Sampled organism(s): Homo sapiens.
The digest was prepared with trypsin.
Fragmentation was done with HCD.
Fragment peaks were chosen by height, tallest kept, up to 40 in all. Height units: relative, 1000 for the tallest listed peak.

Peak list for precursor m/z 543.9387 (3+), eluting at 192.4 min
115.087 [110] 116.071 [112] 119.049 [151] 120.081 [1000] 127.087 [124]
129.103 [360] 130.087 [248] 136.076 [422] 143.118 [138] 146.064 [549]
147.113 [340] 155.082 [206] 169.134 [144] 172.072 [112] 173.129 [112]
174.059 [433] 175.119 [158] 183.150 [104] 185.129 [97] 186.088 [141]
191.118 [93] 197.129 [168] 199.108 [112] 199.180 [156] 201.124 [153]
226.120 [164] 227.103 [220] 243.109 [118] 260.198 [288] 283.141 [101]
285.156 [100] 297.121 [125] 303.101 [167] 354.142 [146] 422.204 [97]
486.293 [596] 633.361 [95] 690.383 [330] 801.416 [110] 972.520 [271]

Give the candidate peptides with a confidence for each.
[Acetyl]-MEANGLGPQGFPELK, 99%

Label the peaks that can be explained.
y1+ 147.113; y2+ 260.198; y4+ 486.293; y5+ 633.361; y6+ 690.383; y9+ 972.520; b1+ 174.059; b2+ 303.101; y1-H2O+ 129.103; y1-NH3+ 130.087; y7-NH3+ 801.416; a1+ 146.064; internal-GP-CO 127.087; internal-GP 155.082; internal-NG 172.072; internal-AN 186.088; internal-PE-CO 199.108; internal-PQ 226.120; internal-PE 227.103; internal-ANG 243.109; internal-GPQ 283.141; internal-NGL 285.156; Imm-F 120.081

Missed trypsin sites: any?
No.

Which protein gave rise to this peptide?
Uroporphyrinogen decarboxylase (UROD, P06132), residues 1 to 15.

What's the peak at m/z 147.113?
The peak at m/z 147.113 belongs to y1+, i.e. the last residue (K), charge 1+.